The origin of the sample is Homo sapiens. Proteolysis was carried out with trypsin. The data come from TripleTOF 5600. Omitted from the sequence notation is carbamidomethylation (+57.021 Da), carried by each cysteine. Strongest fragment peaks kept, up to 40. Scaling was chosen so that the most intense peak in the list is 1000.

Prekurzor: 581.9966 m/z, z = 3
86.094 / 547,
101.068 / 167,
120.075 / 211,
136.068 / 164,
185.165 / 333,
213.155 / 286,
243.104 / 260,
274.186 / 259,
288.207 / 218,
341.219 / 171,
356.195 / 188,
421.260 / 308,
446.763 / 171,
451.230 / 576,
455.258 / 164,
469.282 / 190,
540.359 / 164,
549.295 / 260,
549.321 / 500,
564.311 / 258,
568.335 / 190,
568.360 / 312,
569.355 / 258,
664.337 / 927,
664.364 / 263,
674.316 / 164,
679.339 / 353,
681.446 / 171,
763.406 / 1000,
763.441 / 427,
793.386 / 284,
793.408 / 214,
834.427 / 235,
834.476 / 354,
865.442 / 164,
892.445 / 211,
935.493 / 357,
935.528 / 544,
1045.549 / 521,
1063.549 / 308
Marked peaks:
274.186: y2 +VR
421.260: y3 +F
549.321: y4 +Q
664.337: y5 +D
763.406: y6 +V
935.493: y8 +TA
1063.549: y9 +Q
341.219: b3 +LVQ
455.258: b4 +N
568.335: b5 +I
1045.549: y9-H2O
185.165: a2
86.094: immonium L/I
Candidate: LVQNIIQTAVDQFVR (99%)
Mods: none
Elemental formula: C78H130N22O23
Precursor mass error: +0.0 ppm
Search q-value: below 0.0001
Protein's organism: Homo sapiens
Precursor neutral mass: 1742.968 Da
Stretches of unproven order: L1-Q3, T8-A9, V14-R15